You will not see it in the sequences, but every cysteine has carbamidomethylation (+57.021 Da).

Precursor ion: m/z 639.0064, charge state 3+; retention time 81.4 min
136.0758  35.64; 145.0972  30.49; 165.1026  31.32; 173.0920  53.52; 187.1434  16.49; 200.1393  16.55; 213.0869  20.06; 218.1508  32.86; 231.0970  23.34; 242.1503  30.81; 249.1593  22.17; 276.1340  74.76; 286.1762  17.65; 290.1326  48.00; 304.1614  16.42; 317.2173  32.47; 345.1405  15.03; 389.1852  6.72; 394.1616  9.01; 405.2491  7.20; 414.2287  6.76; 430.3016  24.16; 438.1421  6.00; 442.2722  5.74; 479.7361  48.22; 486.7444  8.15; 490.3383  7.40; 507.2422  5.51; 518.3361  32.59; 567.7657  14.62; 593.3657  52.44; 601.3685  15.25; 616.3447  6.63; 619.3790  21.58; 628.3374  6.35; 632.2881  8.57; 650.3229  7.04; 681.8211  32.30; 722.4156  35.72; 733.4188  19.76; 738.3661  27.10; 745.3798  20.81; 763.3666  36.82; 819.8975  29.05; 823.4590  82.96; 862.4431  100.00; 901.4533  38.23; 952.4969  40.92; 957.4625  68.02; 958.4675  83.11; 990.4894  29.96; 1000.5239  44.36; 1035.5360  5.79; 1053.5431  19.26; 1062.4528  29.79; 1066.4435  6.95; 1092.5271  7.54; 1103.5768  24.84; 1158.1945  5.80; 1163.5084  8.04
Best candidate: KLYITNETETEYIVAK (prob. 99%)
Modifications: none
Elemental formula: C87H139N19O29
Theoretical neutral mass: 1913.9986 Da
Precursor error: -0.6 ppm
Intensity explained: 32%
Bonds covered: 12 of 15
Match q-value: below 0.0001
Stretches of unproven order: K1-Y3, A15-K16
What each peak is: imm Y 136.0758; y(2)-H2O 200.1393; y(2) 218.1508; y(3) 317.2173; internal-TNE 345.1405; internal-TEY 394.1616; b(3) 405.2491; y(4) 430.3016; a(4) 490.3383; internal-TEYI 507.2422; b(4) 518.3361; y(5) 593.3657; b(5)-H2O 601.3685; b(5) 619.3790; y(6) 722.4156; b(6) 733.4188; y(7) 823.4590; y(8) 952.4969; y(9)-H2O 1035.5360; y(9) 1053.5431
Probably co-isolated: TALQVNELEMK (2+), giving b(2) 173.0920; b(3) 286.1762; y(6) 763.3666; y(8) 990.4894; y(9) 1103.5768

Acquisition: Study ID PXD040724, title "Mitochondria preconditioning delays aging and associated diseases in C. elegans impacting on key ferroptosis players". The sample was prepared from Caenorhabditis elegans. Sample conditions: material: whole worms; extract: tryptic digest of worm lysate. The peptides result from digestion with trypsin. The instrument used was Q Exactive.